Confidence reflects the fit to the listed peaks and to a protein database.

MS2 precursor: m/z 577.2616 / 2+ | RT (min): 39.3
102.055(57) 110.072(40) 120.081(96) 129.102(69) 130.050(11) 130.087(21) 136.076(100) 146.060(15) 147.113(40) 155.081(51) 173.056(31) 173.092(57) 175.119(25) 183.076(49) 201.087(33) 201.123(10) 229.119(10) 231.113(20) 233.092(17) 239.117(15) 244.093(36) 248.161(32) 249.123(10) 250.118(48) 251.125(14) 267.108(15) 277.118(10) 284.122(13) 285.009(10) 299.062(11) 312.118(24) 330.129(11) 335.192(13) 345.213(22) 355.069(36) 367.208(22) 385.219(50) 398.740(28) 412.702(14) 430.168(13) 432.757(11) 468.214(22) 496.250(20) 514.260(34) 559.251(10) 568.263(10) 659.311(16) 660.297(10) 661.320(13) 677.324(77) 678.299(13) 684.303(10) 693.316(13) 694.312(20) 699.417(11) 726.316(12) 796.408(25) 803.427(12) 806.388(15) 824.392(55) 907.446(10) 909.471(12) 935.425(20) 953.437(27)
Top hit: EAEFYEHTK
P(correct): 99%
Lower-ranked matches: none close
Elemental formula: C52H72N12O18; Theoretical neutral mass: 1152.5088 Da; Error: -0.1 ppm; Explained intensity: 62%; Bond coverage: 7 of 8; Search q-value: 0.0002; Taxon: Mus musculus; Neutral mass: 1152.509 Da; Residues whose order the peaks leave open: E1-A2
Assignments: 147.113: y1, 248.161: y2, 385.219: y3, 514.260: y4, 677.324: y5, 824.392: y6, 412.702: y6^2+, 953.437: y7, 201.087: b2, 330.129: b3, 129.102: y1-18, 130.087: y1-17, 367.208: y3-18, 496.250: y4-18, 249.123: y4-17^2+, 659.311: y5-18, 660.297: y5-17, 806.388: y6-18, 935.425: y7-18, 468.214: y7-18^2+, 183.076: b2-18, 312.118: b3-18, 102.055: a1, 173.092: a2, 267.108: int EH, 277.118: int EF, 110.072: imm(H), 120.081: imm(F), 136.076: imm(Y)

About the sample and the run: Organism of origin: Mus musculus. Conditions of this sample: genotype: wild type; material: intestine; extract: integral membrane fraction (carbonate-extracted); time: adult. Digested with trypsin.